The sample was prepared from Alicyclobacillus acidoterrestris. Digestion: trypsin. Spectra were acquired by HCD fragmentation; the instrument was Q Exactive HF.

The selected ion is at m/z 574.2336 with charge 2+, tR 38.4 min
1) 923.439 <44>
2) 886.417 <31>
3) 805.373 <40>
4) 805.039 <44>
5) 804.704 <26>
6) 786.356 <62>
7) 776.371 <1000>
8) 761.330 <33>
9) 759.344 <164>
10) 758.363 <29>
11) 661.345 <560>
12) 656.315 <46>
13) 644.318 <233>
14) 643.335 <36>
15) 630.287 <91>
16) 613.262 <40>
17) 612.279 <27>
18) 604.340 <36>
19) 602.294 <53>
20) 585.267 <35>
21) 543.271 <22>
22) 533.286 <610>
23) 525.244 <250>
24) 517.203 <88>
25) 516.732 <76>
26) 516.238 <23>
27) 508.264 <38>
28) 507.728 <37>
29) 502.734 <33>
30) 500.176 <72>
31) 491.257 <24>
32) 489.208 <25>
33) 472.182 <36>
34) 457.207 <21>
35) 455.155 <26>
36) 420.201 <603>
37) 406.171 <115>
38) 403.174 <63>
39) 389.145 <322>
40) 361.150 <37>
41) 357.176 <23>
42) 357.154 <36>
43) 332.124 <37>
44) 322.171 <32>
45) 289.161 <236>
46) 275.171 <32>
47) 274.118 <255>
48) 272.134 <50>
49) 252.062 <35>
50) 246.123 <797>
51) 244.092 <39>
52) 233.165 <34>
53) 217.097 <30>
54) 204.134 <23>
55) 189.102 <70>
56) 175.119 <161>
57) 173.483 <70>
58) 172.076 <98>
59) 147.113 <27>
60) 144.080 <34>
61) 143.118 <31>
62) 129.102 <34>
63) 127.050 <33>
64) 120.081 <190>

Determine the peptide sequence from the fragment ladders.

Neutral precursor mass: 1146.453 Da, from m/z 574.2336 at charge 2+.

y series, read from the C-terminus, starting from water plus a proton (19.018):
y1 175.119: +156.101 = R
y2 289.161: +114.042 = N
y3 420.201: +131.040 = M
y4 533.286: +113.085 = L/I
y5 661.345: +128.059 = Q
y6 776.371: +115.026 = D
y7 923.439: +147.068 = F
From the end of the y ladder to the whole peptide (MH+): 224.02 = a gap of unknown composition

That gives <224.02>FDQLMNR; these steps do not settle the rest. Each L may be isoleucine.

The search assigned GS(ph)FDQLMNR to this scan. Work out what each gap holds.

The gap of 224.02 is GS(ph), calculated 224.020.
The whole peptide comes to 1146.453 Da, against 1146.453 measured.

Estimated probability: 0.99
Ions assigned: 120.081: immonium F, 127.050: b2-98, 175.119: y1, 244.092: internal DQ, 272.134: y2-17, 274.118: b3-98, 289.161: y2, 357.176: internal DQL, 389.145: b4-98, 403.174: y3-17, 420.201: y3, 517.203: b5-98, 525.244: precursor-98^2, 533.286: y4, 630.287: b6-98, 644.318: y5-17, 661.345: y5, 758.363: y6-18, 759.344: y6-17, 761.330: b7-98, 776.371: y6, 923.439: y7